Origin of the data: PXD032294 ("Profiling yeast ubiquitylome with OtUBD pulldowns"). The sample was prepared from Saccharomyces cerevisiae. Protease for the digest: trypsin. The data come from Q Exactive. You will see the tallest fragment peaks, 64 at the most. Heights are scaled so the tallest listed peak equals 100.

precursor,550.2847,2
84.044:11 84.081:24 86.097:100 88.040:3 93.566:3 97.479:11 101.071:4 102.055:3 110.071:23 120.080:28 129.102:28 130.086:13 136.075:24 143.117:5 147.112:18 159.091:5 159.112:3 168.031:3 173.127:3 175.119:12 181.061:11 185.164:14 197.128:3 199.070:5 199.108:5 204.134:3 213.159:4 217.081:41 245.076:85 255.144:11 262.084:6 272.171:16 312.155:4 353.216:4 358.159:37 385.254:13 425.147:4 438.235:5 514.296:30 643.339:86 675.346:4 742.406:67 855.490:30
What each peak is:
ion	m/z
y1+	175.119
y2+	272.171
y3+	385.254
y4+	514.296
y5+	643.339
y6+	742.406
y7+	855.490
b2+	245.076
b3+	358.159
y2-NH3+	255.144
a1+	88.040
a2+	217.081
internal LV-CO	185.164
internal LV	213.159
imm(E-H2O)	84.044
imm(L/I)	86.097
imm(E)	102.055
Assignment: DELVEELPR (0.99)
Mods: none; Theoretical neutral mass: 1098.5557 Da; Share of listed intensity explained: 69%; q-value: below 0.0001; Taxon: Saccharomyces cerevisiae; Precursor neutral mass: 1098.555 Da; Residues the ladder does not order: D1-E2